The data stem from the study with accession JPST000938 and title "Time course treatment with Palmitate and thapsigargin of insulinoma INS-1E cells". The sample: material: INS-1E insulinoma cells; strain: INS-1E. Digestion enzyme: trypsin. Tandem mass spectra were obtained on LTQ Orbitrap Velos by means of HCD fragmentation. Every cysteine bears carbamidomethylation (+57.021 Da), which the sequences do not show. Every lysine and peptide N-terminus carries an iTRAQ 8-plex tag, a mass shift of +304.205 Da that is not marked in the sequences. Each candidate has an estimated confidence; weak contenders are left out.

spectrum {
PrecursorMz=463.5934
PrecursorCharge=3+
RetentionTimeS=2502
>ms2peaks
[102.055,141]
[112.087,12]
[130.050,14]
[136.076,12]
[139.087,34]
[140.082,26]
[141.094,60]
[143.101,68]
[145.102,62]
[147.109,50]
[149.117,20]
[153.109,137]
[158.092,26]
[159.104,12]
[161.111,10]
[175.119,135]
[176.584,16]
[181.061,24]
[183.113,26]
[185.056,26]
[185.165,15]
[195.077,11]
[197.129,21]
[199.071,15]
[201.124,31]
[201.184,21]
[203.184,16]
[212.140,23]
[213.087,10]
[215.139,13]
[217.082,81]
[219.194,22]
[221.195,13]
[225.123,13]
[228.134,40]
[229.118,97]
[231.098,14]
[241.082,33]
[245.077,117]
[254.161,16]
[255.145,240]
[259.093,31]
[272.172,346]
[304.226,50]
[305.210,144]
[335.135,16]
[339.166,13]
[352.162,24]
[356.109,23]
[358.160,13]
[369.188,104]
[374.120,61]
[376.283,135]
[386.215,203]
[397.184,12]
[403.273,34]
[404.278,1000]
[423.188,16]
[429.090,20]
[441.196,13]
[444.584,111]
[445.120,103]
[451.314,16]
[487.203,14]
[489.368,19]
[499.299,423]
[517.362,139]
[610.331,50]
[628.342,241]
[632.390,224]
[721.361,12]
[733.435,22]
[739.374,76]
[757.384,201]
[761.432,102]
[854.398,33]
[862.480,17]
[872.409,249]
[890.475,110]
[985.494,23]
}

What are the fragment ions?
y1 +R 175.12
y2 +P 272.17
y3 +N 386.22
y4 +L 499.30
y5 +E 628.34
y6 +E 757.38
y7 +D 872.41
y8 +I 985.49
b1 +V 404.28
b2 +I 517.36
b3 +D 632.39
b4 +E 761.43
b5 +E 890.48
y1-NH3 158.09
y2-H2O 254.16
y2-NH3 255.15
y3-NH3 369.19
y5-H2O 610.33
y6-H2O 739.37
y7-H2O 854.40
a1 376.28
a2 489.37
a4 733.44
a5 862.48
ID-CO internal 201.12
DE-CO internal 217.08
LN internal 228.13
ID internal 229.12
EE-CO internal 231.10
EE-H2O internal 241.08
DE internal 245.08
EE internal 259.09
DEE-H2O internal 356.11
IDE internal 358.16
DEE internal 374.12
IDEE internal 487.20
immonium E 102.06
immonium R-NH3 112.09
intact tag 305.21

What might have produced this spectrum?
VIDEELNPR [99%]

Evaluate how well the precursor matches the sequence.
Theory gives m/z 463.5944; the error is then -2.2 ppm.